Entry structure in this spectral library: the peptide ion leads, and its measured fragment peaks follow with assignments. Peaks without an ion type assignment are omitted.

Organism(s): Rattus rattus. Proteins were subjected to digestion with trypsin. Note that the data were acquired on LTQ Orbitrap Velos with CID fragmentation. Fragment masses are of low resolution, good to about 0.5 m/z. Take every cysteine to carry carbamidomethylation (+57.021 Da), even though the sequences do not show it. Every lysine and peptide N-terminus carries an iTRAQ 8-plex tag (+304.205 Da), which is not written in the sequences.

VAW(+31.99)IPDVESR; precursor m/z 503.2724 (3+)
262.20	5 "y2+"
347.37	29 "b3++"
351.86	57 "y6++"
391.26	5 "y3+"
408.42	3 "y7++"
475.32	5 "b2+"
552.89	10 "y9++"
605.31	5 "y5+"
606.35	1 "y5+ 13C"
693.44	52 "b3+"
694.43	12 "b3+ 13C"
702.39	100 "y6+"
703.37	29 "y6+ 13C"
806.50	25 "b4+"
807.62	7 "b4+ 13C"
Assignment confidence: 90%

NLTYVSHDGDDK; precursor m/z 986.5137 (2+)
419.31	40 "b1+"
451.36	85 "y1+"
504.40	10 "a2+"
532.36	23 "b2+"
533.36	6 "b2+ 13C"
566.34	63 "y2+"
567.36	7 "y2+ 13C"
615.36	34 "b3-H2O+"
633.42	24 "b3+"
738.46	92 "y4+"
739.52	16 "y4+ 13C"
761.54	23 "b11++"
768.51	15 "a4+"
778.59	21 "b4-H2O+"
796.51	52 "b4+"
797.57	11 "b4+ 13C"
853.44	23 "y5+"
854.61	6 "y5+ 13C"
867.53	15 "a5+"
877.69	29 "b5-H2O+"
878.64	18 "b5-H2O+ 13C"
895.59	99 "b5+"
896.59	32 "b5+ 13C"
982.70	8 "b6+"
990.54	8 "y6+"
1059.59	6 "y7-H2O+"
1077.56	81 "y7+"
1078.67	21 "y7+ 13C"
1091.69	7 "a7+"
1101.59	17 "b7-H2O+"
1119.73	11 "b7+"
1176.65	31 "y8+"
1177.69	17 "y8+ 13C"
1216.66	14 "b8-H2O+"
1217.65	14 "b8-NH3+"
1234.62	89 "b8+"
1235.74	39 "b8+ 13C"
1339.68	26 "y9+"
1340.73	9 "y9+ 13C"
1406.68	61 "b10+"
1407.65	28 "b10+ 13C"
1440.76	23 "y10+"
1441.70	13 "y10+ 13C"
1503.72	15 "b11-H2O+"
1504.87	10 "b11-H2O+ 13C"
1521.74	100 "b11+"
1522.70	48 "b11+ 13C"
1553.71	15 "y11+"
1554.81	11 "y11+ 13C"
Assignment confidence: 99%

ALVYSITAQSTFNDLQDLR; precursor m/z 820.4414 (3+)
288.28	20 "y2+"
376.35	10 "b1+"
403.27	24 "y3+"
489.34	13 "b2+"
531.27	26 "y4+"
588.40	32 "b3+"
589.43	9 "b3+ 13C"
644.37	14 "y5+"
669.91	20 "b10++"
704.67	8 "y12++"
751.55	30 "b4+"
759.45	17 "y6+"
760.44	9 "y6+ 13C"
785.22	37 "b12-H2O++"
873.54	54 "y7+"
874.60	22 "y7+ 13C"
923.68	8 "a6+"
933.61	15 "b6-H2O+"
934.63	8 "b6-H2O+ 13C"
951.64	40 "b6+"
952.64	16 "b6+ 13C"
965.05	13 "b15++"
1020.56	45 "y8+"
1021.54	21 "y8+ 13C"
1034.68	12 "b7-H2O+"
1052.72	21 "b7+"
1086.78	35 "b17++"
1121.57	29 "y9+"
1143.42	100 "b18++"
1208.68	18 "y10+"
1209.73	13 "y10+ 13C"
1251.81	26 "b9+"
1252.75	17 "b9+ 13C"
Assignment confidence: 99%